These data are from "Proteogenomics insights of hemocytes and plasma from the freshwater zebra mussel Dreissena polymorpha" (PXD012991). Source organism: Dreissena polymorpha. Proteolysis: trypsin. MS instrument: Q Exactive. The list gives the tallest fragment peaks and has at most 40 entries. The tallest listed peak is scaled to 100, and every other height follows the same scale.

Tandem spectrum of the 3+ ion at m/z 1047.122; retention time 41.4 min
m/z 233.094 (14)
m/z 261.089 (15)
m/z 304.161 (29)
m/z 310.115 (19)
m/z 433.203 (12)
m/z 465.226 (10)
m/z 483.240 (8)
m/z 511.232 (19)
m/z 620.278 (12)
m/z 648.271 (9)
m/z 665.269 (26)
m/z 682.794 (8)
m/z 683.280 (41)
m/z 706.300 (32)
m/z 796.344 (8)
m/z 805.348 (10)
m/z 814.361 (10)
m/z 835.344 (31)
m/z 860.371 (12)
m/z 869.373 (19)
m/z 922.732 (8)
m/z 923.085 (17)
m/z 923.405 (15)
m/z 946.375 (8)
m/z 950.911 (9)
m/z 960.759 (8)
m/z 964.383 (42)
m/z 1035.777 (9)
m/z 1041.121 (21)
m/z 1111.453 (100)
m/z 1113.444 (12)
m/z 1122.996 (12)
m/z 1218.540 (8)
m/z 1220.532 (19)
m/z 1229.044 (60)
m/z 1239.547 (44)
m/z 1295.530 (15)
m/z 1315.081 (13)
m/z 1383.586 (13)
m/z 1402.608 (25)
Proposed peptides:
1. EMLHGDPDREDVTNQYKFEEGSEEER, 99%
Modifications: none | Monoisotopic mass: 3138.3473 Da | Cleavages seen: 15 of 25 | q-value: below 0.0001 | Order not fixed by the main ion series: E1-M2, G5-D6, P7-D8, R9-D11, V12-N14, G21-E23, E25-R26
Peak identities: a2 (233.094) | b2 (261.089) | y2 (304.161) | HGD internal (310.115) | y3 (433.203) | a4 (483.240) | b4 (511.232) | y10++ (620.278) | b11++ (648.271) | b6-H2O (665.269) | b6 (683.280) | y6 (706.300) | b14-H2O++ (796.344) | b14++ (805.348) | y7 (835.344) | b15-H2O++ (860.371) | b15++ (869.373) | y23+++ (922.732) | y8-H2O (946.375) | b16++ (950.911) | y8 (964.383) | precursor-H2O+++ (1041.121) | y9 (1111.453) | y18++ (1122.996) | y20-NH3++ (1220.532) | y20++ (1229.044) | y10 (1239.547) | b11 (1295.530) | y23++ (1383.586) | y11 (1402.608)